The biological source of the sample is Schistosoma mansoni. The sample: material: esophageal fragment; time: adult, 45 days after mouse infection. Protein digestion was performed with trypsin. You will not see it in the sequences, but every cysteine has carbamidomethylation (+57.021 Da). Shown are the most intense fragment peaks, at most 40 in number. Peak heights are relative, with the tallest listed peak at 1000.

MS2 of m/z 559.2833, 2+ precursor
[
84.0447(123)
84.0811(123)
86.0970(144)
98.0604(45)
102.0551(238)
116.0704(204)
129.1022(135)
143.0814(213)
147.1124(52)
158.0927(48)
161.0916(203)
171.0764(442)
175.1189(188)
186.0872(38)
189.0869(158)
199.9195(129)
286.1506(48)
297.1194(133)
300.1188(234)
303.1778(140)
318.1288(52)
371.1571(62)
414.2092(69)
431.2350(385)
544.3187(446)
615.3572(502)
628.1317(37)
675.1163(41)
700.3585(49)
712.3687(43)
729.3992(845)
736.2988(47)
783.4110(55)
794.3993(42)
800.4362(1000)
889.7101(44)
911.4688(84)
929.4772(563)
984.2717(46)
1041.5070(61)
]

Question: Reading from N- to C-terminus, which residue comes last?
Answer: Arginine, i.e. R.

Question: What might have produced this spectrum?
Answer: STEANAIQQR
Assignment confidence: 0.99

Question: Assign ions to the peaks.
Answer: y7 = 800.4362; y6 = 729.3992; y8 = 929.4772; y5 = 615.3572; y4 = 544.3187; b2-H2O = 171.0764; y3 = 431.2350; immonium E = 102.0551; b3-H2O = 300.1188; a2 = 161.0916; y1 = 175.1189; b2 = 189.0869; immonium L/I = 86.0970; y2 = 303.1778; immonium E-H2O = 84.0447; y8-H2O = 911.4688; y3-NH3 = 414.2092; b4-H2O = 371.1571; y7-NH3 = 783.4110; b3 = 318.1288; y1-NH3 = 158.0927; y2-NH3 = 286.1506; y6-NH3 = 712.3687; internal AN = 186.0872